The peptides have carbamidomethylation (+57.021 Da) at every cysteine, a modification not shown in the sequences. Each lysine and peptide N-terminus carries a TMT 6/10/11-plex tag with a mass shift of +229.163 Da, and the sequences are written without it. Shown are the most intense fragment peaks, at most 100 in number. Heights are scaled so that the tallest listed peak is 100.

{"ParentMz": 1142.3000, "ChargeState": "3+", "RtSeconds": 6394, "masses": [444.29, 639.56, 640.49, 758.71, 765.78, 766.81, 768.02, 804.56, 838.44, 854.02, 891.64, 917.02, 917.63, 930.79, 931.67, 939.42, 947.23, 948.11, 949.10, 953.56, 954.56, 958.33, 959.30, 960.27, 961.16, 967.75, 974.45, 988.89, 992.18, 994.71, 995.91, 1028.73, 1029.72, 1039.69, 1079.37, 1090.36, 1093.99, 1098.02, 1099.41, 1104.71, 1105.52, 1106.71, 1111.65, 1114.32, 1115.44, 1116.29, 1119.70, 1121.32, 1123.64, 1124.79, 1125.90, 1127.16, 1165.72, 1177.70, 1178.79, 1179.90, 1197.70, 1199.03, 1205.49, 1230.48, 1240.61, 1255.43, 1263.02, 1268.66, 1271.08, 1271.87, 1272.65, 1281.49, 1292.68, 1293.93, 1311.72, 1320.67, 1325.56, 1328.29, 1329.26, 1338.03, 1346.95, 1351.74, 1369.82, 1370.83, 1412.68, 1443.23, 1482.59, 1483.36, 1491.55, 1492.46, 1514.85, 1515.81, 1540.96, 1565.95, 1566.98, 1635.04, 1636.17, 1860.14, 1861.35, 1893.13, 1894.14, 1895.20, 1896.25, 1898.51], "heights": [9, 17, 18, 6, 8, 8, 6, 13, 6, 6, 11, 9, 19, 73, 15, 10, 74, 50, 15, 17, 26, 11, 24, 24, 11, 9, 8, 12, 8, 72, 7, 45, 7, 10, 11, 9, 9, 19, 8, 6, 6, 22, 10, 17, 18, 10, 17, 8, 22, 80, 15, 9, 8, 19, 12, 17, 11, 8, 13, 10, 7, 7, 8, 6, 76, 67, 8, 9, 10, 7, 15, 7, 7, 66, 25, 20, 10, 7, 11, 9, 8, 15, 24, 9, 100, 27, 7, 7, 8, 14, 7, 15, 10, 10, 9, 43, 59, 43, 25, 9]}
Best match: DVPPLSETEATPVPIKDMEIAQTQK
Confidence: 99%
Lower-ranked matches: -
Explained intensity: 32%; Backbone bonds with an ion: 13 of 24; Protein match: Microtubule-associated protein 4 (MAP4, P27816); Position in protein: 575-599; Precursor neutral mass: 3423.878 Da
Fragment annotation: 804.56: y5, 917.63: y6, 1177.70: y8, 1292.68: y9, 1860.14: y12, 930.79: y12^2, 1028.73: y14^2, 1079.37: y15^2, 1443.23: y22^2, 1491.55: y23^2, 994.71: y23^3, 1540.96: y24^2, 444.29: b2, 838.44: b6, 1197.70: b9, 1268.66: b10, 1369.82: b11, 1565.95: b13, 1124.79: b17^2, 1346.95: b21^2, 1351.74: b11-H2O, 1240.61: a10, 1338.03: y20^2 or b21-H2O^2, 1178.79: y8+i, 1370.83: b11+i, 1566.98: b13+i

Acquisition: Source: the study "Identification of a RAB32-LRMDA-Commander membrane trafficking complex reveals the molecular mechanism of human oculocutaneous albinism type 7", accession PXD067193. In terms of species, the sample is from Homo sapiens. GFP-trap pulldowns from stably transduced cells; on-bead reduction, alkylation, trypsin digestion; TMT 10plex/TMTpro16 labelling, pooling, high-pH RP fractionation; nano-LC Orbitrap Fusion SPS-MS3 data-dependent acquisition; Proteome Discoverer quantification. Sample details: material: GFP-trap pulldown from cultured cells; treatment: GFP-trap pull-down; method: TMT 10plex, high-pH fractionated, SPS-MS3, Proteome Discoverer result file. Digestion was done with trypsin. Fragmentation used: CID. Low-resolution MS/MS; allow 0.5 m/z on fragment masses.